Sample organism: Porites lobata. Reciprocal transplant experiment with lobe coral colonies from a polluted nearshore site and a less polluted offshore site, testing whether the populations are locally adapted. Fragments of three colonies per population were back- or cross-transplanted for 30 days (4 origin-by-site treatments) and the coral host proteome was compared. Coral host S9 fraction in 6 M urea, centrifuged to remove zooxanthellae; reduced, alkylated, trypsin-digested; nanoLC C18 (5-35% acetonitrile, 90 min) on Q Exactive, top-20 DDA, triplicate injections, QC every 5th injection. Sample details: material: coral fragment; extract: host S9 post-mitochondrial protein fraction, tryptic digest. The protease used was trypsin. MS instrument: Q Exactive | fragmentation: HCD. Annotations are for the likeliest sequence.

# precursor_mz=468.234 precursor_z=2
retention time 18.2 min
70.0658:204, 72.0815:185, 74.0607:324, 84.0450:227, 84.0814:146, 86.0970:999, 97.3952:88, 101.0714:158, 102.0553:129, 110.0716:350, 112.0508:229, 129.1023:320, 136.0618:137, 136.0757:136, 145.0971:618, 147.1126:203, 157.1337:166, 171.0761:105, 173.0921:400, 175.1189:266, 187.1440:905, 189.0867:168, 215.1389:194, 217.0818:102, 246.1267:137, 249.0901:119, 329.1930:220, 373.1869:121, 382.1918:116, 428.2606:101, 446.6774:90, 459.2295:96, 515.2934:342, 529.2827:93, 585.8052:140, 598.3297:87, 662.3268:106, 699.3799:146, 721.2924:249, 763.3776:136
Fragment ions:
m/z 70.0658: imm. P
m/z 72.0815: imm. V
m/z 74.0607: a1+
m/z 145.0971: a2+
m/z 173.0921: b2+
m/z 175.1189: y1+
m/z 329.1930: y3+
m/z 373.1869: y7-H2O++
m/z 382.1918: y7++
m/z 428.2606: y4+
m/z 459.2295: precursor-H2O++
m/z 515.2934: y5+
m/z 598.3297: y6-CH4SO+
m/z 662.3268: y6+
m/z 699.3799: y7-CH4SO+
m/z 763.3776: y7+
Proposed peptide: TATM[+15.9949]SVGPR, probability 99%
Modifications: oxidation on M4
Matched intensity: 38%
Backbone bonds with an ion: 6 of 8
Protein match: Catalase (PLOB_00046201, A0ABN8PNA4)
Position in protein: 36-44
Protein's organism: Porites lobata
Precursor neutral mass: 934.453 Da